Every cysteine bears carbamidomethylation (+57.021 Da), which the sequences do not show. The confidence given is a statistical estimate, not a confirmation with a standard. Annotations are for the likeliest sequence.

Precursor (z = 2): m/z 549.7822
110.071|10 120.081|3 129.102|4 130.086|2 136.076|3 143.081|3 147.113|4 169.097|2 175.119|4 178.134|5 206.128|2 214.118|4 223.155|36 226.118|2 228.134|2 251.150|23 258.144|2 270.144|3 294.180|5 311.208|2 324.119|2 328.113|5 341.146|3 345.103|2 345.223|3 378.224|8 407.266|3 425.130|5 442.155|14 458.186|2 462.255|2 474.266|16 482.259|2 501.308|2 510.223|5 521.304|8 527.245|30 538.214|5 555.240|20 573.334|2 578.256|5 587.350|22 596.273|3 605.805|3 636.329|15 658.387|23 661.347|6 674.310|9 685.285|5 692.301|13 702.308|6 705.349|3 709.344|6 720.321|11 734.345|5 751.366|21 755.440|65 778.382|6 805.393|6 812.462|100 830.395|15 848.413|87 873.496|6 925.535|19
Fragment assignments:
147.113: y1
294.180: y2
407.266: y3
521.304: y4
636.329: y5
751.366: y6
848.413: y7
251.150: b2
578.256: b5
692.301: b6
805.393: b7
129.102: y1-H2O
130.086: y1-NH3
734.345: y6-NH3
830.395: y7-H2O
223.155: a2
328.113: internal PN(+0.98)D
345.103: internal N(+0.98)DN
442.155: internal PN(+0.98)DN
458.186: internal N(+0.98)DNL
555.240: internal PN(+0.98)DNL
702.308: internal PN(+0.98)DNLF
110.071: imm H
120.081: imm F
Best match: HLPN(+0.98)DNLFK
Certainty: high
Elemental formula: C50H75N13O15; Protein: Citrate synthase (PPAR00522_LOCUS15355, A0A6U0X887); Position in protein: 368-376; Order taken from the database: H1-L2

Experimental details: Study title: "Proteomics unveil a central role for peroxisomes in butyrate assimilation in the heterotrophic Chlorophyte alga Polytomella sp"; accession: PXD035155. The sample originates from Polytomella sp. SAG 198.80. Digestion of the proteins employed trypsin. The mass spectrometer used for acquisition was Q Exactive HF.